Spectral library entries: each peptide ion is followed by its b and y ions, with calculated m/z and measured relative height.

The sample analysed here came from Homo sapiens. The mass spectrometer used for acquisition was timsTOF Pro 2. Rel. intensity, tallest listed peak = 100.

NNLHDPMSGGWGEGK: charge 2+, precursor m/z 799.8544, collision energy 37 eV
```
m=633.299 h=100.0 = y6
m=822.356 h=93.3 = b7
m=229.093 h=85.0 = b2
m=342.177 h=81.7 = b3
m=777.353 h=75.0 = y8
m=576.278 h=68.3 = y5
m=390.198 h=61.7 = y4
m=594.263 h=58.3 = b5
m=1120.473 h=58.3 = y11
m=479.236 h=55.0 = b4
m=1005.446 h=48.3 = y10
m=690.321 h=35.0 = y7
m=1209.511 h=16.7 = b11
m=1257.532 h=16.7 = y12
```

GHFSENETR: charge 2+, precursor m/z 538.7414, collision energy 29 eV
```
m=519.252 h=100.0 = y4
m=735.327 h=79.2 = y6
m=405.209 h=47.2 = y3
m=801.316 h=38.9 = b7
m=276.167 h=36.1 = y2
m=648.295 h=36.1 = y5
m=882.395 h=34.7 = y7
m=342.156 h=19.4 = b3
```

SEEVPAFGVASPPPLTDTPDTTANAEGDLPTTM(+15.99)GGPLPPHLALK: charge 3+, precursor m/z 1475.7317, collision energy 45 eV
```
m=829.969 h=100.0 = y16++
m=445.193 h=88.2 = b4
m=346.124 h=82.4 = b3
m=1074.510 h=76.5 = b11
m=760.351 h=74.5 = b7
m=773.427 h=66.7 = y15++
m=915.993 h=45.1 = y18++
m=916.441 h=43.1 = b9
m=775.482 h=19.6 = y7
m=987.478 h=19.6 = b10
```

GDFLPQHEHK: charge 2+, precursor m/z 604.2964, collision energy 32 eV
```
m=775.385 h=100.0 = y6
m=320.124 h=53.5 = b3
m=550.273 h=33.1 = y4
m=924.421 h=33.1 = b8
m=678.332 h=32.4 = y5
m=284.172 h=30.3 = y2
m=888.469 h=25.3 = y7
m=433.208 h=20.4 = b4
m=413.214 h=14.8 = y3
m=530.261 h=7.0 = b5
m=1035.537 h=7.0 = y8
```

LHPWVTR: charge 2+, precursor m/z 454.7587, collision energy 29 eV
```
m=658.367 h=100.0 = y5
m=251.150 h=23.9 = b2
m=561.314 h=20.2 = y4
m=276.167 h=7.2 = y2
m=375.235 h=6.0 = y3
m=348.203 h=5.5 = b3
```

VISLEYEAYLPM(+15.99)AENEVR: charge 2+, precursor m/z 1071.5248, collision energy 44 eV
```
m=961.441 h=100.0 = y8
m=705.382 h=96.8 = b6
m=403.230 h=88.9 = y3
m=517.273 h=79.3 = y4
m=542.318 h=66.7 = b5
m=834.424 h=58.7 = b7
m=1181.609 h=39.7 = b10
m=905.461 h=34.9 = b8
m=1068.525 h=20.6 = b9
m=717.353 h=19.0 = y6
m=300.192 h=17.5 = b3
m=1074.525 h=17.5 = y9
```

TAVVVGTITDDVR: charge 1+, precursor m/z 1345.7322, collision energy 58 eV
```
m=272.160 h=100.0 = b3
m=274.187 h=51.7 = y2
m=389.214 h=46.6 = y3
m=605.289 h=41.4 = y5
m=975.511 h=36.2 = y9
m=1171.620 h=19.0 = b12
m=842.498 h=17.2 = b9
m=1244.684 h=17.2 = y12
```